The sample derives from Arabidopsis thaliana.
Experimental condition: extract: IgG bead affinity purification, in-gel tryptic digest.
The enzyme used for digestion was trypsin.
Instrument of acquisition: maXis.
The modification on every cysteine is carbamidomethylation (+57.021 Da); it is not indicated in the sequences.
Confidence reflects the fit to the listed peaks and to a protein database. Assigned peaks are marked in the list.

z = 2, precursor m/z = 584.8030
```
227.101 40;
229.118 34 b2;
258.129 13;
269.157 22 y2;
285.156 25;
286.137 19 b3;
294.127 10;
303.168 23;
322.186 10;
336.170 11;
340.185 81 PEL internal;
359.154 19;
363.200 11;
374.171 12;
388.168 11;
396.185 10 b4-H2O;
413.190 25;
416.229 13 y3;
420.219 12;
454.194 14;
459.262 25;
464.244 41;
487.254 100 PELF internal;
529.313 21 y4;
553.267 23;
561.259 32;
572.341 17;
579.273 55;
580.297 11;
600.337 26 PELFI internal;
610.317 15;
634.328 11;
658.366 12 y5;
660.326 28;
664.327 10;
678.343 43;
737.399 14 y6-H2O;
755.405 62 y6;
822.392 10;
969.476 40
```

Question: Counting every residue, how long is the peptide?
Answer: Length: 10 residues.

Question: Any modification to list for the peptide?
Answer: Nope.

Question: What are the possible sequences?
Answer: LDGQPELFIH
ID confidence: high